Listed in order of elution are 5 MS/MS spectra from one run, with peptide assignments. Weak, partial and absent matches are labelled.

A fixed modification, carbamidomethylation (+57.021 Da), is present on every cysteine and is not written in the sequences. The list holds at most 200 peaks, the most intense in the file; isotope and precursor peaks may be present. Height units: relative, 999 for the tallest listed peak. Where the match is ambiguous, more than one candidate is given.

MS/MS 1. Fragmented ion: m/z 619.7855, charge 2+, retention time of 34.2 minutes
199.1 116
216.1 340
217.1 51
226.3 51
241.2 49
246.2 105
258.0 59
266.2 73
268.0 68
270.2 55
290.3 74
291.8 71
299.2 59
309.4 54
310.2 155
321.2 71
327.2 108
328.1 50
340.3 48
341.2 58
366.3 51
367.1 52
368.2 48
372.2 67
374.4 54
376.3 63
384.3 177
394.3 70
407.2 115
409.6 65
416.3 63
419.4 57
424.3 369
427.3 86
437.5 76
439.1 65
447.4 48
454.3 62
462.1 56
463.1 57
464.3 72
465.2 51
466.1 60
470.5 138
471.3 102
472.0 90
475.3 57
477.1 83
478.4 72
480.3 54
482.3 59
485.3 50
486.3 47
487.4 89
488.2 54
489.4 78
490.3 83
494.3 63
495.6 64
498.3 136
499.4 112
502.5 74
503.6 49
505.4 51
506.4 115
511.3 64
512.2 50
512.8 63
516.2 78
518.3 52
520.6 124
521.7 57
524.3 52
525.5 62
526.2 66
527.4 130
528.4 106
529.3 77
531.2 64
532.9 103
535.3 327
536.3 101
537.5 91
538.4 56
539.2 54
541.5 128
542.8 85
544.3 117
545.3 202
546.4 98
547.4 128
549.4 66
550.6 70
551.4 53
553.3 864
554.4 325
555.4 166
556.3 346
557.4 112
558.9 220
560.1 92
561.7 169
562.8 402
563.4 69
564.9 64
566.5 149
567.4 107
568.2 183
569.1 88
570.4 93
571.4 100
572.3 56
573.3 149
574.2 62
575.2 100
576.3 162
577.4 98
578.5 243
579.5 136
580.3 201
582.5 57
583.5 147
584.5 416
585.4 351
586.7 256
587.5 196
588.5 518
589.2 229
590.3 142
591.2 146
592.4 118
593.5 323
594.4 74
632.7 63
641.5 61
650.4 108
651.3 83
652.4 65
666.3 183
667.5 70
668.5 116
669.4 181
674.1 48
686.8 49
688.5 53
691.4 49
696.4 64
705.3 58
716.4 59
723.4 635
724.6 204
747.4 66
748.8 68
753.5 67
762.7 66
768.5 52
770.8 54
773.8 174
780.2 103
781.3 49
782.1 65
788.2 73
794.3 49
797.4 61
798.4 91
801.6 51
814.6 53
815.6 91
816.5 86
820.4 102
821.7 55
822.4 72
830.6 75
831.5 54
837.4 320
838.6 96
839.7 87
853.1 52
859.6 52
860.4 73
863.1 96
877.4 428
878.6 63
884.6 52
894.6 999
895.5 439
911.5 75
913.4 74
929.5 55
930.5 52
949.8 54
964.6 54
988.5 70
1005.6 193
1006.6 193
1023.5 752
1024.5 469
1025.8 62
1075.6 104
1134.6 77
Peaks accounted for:
m/z 199.1: b2-NH3+
m/z 216.1: b2+
m/z 310.2: y2+
m/z 327.2: b3-H2O+
m/z 407.2: y3-NH3+
m/z 424.3: y3+
m/z 498.3: b5-H2O+
m/z 516.2: b5+
m/z 535.3: y4-H2O+
m/z 553.3: y4+
m/z 554.4: y4+ iso1
m/z 556.3: b6-NH3+
m/z 557.4: b6-NH3+ iso1
m/z 562.8: y10++
m/z 573.3: b6+
m/z 574.2: b6+ iso1
m/z 666.3: y5+
m/z 667.5: y5+ iso1
m/z 723.4: y6+
m/z 724.6: y6+ iso1
m/z 797.4: b8-H2O+
m/z 820.4: y7-NH3+
m/z 837.4: y7+
m/z 838.6: y7+ iso1
m/z 894.6: y8+
m/z 895.5: y8+ iso1
m/z 929.5: b9+
m/z 1023.5: y9+
m/z 1024.5: y9+ iso1
Peptide call: NTEGNGIENYK (prob. 0.99)
Mass error: -0.8 ppm
Residues whose order the peaks leave open: Y10-K11

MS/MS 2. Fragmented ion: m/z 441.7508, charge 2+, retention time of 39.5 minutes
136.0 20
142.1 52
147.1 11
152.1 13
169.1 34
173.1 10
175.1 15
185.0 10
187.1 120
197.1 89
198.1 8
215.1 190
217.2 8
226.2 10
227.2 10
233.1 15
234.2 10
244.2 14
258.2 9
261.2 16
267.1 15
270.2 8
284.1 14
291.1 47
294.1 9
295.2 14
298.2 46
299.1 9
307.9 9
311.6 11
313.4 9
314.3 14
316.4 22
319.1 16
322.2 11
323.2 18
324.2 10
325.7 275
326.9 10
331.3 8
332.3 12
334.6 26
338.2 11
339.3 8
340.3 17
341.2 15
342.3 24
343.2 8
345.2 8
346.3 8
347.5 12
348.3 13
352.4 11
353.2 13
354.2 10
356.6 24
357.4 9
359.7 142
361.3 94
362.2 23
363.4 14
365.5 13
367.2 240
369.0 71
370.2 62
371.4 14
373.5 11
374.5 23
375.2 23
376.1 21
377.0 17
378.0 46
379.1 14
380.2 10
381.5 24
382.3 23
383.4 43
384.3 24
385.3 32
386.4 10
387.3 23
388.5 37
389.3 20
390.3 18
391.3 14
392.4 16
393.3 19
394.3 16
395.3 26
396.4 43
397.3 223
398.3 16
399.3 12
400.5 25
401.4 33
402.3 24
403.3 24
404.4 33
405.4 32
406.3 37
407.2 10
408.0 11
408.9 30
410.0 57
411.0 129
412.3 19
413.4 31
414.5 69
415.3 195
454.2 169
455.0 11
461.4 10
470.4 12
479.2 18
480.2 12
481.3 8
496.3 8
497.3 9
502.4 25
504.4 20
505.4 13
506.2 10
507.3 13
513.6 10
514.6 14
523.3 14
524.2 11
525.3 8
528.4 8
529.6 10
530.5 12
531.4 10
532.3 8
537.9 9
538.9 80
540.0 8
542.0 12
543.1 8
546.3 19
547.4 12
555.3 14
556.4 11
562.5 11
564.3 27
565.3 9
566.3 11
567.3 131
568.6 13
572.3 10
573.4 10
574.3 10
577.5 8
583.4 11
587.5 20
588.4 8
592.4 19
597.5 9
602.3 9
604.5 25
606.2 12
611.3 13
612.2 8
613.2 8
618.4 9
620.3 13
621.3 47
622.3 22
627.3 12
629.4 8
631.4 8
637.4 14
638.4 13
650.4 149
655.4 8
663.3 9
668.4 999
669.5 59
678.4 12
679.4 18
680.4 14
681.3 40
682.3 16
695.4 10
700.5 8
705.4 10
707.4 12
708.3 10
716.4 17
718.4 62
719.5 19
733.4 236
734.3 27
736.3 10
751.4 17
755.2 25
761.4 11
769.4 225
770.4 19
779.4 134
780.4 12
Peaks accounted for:
m/z 187.1: a2+
m/z 197.1: b2-H2O+
m/z 215.1: b2+
m/z 291.1: y3+
m/z 298.2: b3-H2O+
m/z 325.7: y6-H2O++
m/z 454.2: y4+
m/z 455.0: y4+ iso1
m/z 564.3: a5+
m/z 567.3: y5+
m/z 650.4: y6-H2O+
m/z 668.4: y6+
m/z 669.5: y6+ iso1
m/z 718.4: b7-H2O+
m/z 719.5: b7-H2O+ iso1
m/z 769.4: y7+
m/z 770.4: y7+ iso1
Peptide call: ITTLYGSK (prob. 0.75)

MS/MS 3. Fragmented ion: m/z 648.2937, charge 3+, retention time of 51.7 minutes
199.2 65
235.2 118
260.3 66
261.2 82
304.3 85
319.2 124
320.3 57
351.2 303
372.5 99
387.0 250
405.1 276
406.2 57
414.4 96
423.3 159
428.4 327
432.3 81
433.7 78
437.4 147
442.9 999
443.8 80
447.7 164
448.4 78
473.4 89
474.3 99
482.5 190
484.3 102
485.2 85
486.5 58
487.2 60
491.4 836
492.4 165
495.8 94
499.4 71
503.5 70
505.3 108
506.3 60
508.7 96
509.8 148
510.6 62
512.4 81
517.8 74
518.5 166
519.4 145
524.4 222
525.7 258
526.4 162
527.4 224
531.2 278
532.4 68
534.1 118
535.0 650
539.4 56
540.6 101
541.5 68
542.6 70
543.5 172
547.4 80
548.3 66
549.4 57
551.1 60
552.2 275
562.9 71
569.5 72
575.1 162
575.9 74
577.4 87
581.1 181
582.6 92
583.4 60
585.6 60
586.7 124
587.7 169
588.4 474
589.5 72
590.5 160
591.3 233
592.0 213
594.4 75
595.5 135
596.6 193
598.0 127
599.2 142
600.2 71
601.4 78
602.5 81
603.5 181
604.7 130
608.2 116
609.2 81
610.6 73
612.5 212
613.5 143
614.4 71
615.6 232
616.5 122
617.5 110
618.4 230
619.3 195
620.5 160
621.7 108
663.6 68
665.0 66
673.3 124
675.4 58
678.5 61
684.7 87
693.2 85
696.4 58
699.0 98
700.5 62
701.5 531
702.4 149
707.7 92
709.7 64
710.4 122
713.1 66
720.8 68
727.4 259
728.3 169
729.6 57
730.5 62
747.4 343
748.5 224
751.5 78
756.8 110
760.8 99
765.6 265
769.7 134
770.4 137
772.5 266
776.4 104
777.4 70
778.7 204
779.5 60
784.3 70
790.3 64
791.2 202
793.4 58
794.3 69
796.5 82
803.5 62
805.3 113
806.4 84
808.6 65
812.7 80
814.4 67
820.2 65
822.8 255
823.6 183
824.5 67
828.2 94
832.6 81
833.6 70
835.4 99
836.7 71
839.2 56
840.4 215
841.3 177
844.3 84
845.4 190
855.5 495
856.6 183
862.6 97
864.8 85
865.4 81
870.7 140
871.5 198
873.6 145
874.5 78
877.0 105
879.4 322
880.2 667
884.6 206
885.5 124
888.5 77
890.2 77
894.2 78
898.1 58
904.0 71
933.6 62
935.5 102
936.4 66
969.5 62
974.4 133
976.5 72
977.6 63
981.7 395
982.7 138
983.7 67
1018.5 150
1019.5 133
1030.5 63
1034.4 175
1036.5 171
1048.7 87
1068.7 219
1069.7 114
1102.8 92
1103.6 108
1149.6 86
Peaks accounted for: no ion series assigned
Peptide call: not identified

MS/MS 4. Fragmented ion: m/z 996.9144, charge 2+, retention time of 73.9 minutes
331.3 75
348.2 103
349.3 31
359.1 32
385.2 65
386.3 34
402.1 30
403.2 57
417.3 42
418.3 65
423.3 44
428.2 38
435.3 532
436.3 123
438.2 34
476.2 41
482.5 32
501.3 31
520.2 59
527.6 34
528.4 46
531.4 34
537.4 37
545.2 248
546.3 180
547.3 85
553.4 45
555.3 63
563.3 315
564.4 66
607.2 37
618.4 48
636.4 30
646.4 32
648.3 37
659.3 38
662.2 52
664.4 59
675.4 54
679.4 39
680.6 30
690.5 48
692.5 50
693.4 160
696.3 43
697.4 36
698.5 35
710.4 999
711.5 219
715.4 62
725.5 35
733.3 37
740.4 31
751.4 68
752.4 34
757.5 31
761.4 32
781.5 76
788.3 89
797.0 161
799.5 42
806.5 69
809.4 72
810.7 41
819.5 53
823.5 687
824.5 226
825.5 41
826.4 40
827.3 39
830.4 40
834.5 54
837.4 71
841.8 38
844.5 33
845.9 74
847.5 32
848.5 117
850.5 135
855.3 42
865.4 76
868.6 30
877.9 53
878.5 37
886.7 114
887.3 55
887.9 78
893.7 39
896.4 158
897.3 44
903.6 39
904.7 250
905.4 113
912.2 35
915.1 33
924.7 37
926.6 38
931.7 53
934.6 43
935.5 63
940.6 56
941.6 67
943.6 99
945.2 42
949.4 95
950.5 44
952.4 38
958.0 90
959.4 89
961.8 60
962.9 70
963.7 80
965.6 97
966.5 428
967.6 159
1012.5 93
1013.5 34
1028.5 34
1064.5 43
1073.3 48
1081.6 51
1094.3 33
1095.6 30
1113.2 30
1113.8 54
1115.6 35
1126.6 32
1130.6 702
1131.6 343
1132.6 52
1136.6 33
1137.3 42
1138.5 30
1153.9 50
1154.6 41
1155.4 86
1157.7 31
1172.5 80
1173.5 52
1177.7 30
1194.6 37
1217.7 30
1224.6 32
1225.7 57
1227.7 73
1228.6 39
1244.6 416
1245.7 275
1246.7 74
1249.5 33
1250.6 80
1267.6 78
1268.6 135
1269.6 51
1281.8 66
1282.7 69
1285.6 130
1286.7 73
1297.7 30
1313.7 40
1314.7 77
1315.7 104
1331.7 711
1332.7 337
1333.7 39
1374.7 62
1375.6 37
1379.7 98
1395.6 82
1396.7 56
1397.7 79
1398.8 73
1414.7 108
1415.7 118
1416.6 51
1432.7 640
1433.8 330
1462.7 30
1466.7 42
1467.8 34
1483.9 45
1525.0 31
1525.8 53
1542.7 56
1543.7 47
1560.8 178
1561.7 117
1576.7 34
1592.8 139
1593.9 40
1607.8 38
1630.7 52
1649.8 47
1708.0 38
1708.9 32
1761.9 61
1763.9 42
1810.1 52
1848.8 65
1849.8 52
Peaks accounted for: no ion series assigned
Peptide call: none found

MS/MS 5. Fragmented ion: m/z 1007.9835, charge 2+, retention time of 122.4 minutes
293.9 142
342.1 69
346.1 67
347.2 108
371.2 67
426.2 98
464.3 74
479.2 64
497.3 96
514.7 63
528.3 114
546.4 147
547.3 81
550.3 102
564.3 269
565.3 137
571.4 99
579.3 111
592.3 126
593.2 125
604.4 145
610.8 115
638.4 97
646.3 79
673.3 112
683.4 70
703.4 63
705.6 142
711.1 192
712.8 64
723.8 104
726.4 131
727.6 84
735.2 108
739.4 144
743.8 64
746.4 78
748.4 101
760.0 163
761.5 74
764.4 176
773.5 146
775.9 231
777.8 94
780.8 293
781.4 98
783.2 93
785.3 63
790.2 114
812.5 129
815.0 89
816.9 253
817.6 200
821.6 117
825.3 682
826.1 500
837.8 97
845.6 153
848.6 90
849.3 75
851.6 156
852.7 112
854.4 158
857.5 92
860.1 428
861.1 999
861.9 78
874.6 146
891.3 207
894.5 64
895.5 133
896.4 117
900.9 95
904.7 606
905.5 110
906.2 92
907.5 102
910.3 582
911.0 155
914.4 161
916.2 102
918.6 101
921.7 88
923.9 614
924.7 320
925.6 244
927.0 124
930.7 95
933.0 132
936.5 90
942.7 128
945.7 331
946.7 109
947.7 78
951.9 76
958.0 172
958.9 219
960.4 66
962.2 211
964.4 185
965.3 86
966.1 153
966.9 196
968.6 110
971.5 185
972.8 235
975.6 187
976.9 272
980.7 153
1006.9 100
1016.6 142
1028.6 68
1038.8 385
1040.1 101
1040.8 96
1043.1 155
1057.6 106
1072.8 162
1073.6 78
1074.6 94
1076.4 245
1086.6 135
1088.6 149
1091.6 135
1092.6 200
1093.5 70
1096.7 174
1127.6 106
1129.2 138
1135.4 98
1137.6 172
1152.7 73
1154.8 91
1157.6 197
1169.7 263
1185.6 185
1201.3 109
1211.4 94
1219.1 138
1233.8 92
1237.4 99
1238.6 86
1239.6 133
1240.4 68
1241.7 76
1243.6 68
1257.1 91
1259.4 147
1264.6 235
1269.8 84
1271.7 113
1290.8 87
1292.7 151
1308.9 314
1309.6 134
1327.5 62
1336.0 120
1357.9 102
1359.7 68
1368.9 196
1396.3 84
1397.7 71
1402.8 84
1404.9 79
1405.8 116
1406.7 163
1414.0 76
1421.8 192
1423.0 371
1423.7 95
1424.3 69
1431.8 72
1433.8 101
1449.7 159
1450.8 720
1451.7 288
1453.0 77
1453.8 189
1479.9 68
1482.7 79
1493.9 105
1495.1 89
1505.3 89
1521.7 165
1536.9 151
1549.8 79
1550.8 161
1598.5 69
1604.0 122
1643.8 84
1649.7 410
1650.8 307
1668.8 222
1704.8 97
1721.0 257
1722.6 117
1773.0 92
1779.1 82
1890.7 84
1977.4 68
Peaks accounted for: no ion series assigned
Peptide call: unidentified

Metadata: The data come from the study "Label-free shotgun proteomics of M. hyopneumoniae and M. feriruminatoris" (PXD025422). The study's record names Mesomycoplasma hyopneumoniae 232 and Mycoplasma feriruminatoris. Whole-proteome label-free shotgun comparison of a slow-growing mycoplasma (M. hyopneumoniae) and a fast-growing one (M. feriruminatoris) to study proteome features linked to growth rate. Cells of each species were grown in their own medium, lysed with urea or SDS buffer, with two biological replicates per condition and species. Conditions of this sample: strain: 232; material: cells; medium: Hayflick medium without glucose with 0.5% sodium pyruvate; time: 48 h growth. Digestion: trypsin. Acquired on LTQ Orbitrap Velos with CID. Fragment masses are of low resolution, good to about 0.5 m/z.